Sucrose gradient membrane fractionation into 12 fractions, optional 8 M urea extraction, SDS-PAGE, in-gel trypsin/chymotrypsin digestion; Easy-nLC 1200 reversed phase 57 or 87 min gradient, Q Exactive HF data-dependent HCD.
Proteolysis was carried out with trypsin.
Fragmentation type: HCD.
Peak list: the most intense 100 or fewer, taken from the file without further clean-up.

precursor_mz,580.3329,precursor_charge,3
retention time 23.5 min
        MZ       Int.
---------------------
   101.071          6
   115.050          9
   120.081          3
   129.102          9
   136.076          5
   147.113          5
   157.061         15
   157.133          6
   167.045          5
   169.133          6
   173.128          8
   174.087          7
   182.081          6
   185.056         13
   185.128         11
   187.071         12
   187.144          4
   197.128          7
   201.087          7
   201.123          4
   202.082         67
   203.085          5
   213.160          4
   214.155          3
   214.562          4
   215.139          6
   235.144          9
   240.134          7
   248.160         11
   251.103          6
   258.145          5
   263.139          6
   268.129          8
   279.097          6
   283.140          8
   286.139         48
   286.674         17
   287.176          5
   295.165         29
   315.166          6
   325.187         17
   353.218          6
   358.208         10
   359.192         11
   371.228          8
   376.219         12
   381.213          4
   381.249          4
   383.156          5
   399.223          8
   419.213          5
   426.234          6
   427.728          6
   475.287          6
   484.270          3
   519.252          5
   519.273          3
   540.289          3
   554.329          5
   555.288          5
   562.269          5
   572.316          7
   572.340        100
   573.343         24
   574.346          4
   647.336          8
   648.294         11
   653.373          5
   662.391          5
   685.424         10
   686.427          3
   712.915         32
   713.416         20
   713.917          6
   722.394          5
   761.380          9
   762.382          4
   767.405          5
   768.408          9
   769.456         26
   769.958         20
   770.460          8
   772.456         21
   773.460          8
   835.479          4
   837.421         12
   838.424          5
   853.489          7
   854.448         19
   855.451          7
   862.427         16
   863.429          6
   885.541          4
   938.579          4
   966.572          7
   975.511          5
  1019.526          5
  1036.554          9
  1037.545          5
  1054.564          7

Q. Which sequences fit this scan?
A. SNLTRPGQISIPVQTK
P(correct): 99%
Also possible: none

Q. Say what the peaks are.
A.
imm. Q	101.071
y1-H2O	129.102
y1	147.113
PV-CO internal	169.133
IS-CO internal	173.128
a2	174.087
b2-NH3	185.056
LT-CO internal	187.144
PV internal	197.128
IS internal	201.123
b2	202.082
b2 isotope	203.085
LT internal	215.139
y2	248.160
PGQ internal	283.140
y5 2+	286.674
y5 2+ isotope	287.176
b3	315.166
PVQ internal	325.187
y3-H2O	358.208
y3-NH3	359.192
y3	376.219
b8-NH3 2+	419.213
PVQT internal	426.234
b8 2+	427.728
y4	475.287
b9 2+	484.270
b10-NH3 2+	519.273
y5-H2O	554.329
b5-NH3	555.288
b5	572.316
y5	572.340
y5 isotope	573.343
y5 2nd isotope	574.346
y12 2+	662.391
y6	685.424
y6 isotope	686.427
y13 2+	712.915
y13 2+ isotope	713.416
y13 2+ 2nd isotope	713.917
y14 2+	769.456
y14 2+ isotope	769.958
y14 2+ 2nd isotope	770.460
y7	772.456
y7 isotope	773.460
b8-NH3	837.421
b8-NH3 isotope	838.424
b8	854.448
b8 isotope	855.451
y8	885.541
b10-H2O	1036.554
b10-NH3	1037.545
b10	1054.564

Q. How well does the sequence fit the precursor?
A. Error +1.8 ppm vs. calculated m/z 580.3319.

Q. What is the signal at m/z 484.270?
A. m/z 484.270 is due to b9 2+, that is, the first 9 residues (SNLTRPGQI), charge 2+.

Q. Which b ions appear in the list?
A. b2, b3, b5, b8, b9 and b10.

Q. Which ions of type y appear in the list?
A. y1, y2, y3, y4, y5, y6, y7, y8, y12, y13 and y14.